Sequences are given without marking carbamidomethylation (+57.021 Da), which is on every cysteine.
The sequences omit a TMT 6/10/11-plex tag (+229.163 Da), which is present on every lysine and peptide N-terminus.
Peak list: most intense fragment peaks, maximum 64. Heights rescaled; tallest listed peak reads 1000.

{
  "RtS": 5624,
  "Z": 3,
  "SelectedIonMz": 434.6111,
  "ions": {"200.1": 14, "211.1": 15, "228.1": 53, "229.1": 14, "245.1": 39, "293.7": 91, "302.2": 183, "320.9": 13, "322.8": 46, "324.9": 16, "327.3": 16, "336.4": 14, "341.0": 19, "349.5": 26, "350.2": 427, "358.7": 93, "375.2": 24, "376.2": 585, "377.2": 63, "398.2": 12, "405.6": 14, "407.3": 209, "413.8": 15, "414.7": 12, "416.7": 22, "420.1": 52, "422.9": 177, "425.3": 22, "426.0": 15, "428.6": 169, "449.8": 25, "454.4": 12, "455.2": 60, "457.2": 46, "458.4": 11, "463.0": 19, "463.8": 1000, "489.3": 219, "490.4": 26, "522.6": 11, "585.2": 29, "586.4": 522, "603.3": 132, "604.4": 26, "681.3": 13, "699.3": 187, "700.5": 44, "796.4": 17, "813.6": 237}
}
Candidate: QVEINLK
Probability: 0.99
Chemical formula: C53[13C]8H106N12[15N]2O16
Calculated monoisotopic mass: 1300.8120 Da
Mass error: -0.4 ppm
Intensity explained: 74%
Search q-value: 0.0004
Precursor neutral mass: 1300.811 Da
Stretches of unproven order: Q1-V2
Explained peaks:
y1 +K 376.2
y2 +L 489.3
y2(2+) 245.1
y3 +N 603.3
y3(2+) 302.2
y4(2+) +I 358.7
b2 +QV 457.2
b3(2+) +E 293.7
b4 +I 699.3
b4(2+) 350.2
b5 +N 813.6
b5(2+) 407.3
b6(2+) +L 463.8
parent-18(3+) 428.6
y1 isotope 377.2
y2 isotope 490.4
y3 isotope 604.4
b4 isotope 700.5

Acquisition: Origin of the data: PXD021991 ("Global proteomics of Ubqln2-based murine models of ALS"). Species listed for the study: Homo sapiens and Mus musculus. Recorded for this sample: material: hippocampus; tmt channels: Ubqln2 knockout and wild type littermates mixed; method: TMT10-plex SPS-MS3, Orbitrap Fusion; fraction: 10. For digestion, trypsin was used. Method used for fragmentation: CID. MS2 resolution: low (0.5 m/z tolerance).